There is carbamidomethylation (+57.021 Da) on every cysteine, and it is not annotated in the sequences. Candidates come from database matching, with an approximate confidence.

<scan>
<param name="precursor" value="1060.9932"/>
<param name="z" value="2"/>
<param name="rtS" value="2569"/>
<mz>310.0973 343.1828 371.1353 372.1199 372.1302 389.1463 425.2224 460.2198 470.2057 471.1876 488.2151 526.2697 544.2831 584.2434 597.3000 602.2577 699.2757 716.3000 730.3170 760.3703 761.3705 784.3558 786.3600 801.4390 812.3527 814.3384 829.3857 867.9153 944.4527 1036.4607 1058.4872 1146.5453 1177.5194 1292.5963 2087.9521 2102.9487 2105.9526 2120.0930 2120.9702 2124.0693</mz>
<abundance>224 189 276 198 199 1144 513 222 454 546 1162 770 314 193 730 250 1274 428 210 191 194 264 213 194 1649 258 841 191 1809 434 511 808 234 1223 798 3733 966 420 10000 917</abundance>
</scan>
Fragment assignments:
371.1353: b3-H2O
372.1199: b3-NH3
389.1463: b3
425.2224: y3
460.2198: a4
470.2057: b4-H2O
471.1876: b4-NH3
488.2151: b4
526.2697: y4
584.2434: b5-H2O
597.3000: y5
602.2577: b5
699.2757: b6-NH3
716.3000: b6
760.3703: y6
812.3527: b7-NH3
829.3857: b7
944.4527: y8
1058.4872: y9
1177.5194: b10
1292.5963: y11
2120.9702: parent
Best match: QEMVNNIFSNPSYATMFK
Posterior probability: 99%
Chemical formula: C94H141N23O29S2; Mass error: +0.5 ppm; Explained intensity: 70%; Cleavages seen: 11 of 17; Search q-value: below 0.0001; Observed mass: 2119.972 Da

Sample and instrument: Origin (species): Caulobacter vibrioides NA1000. Sample conditions: strain: NA1000; material: whole cells. Peptides were produced with trypsin as the protease. The data come from timsTOF Pro.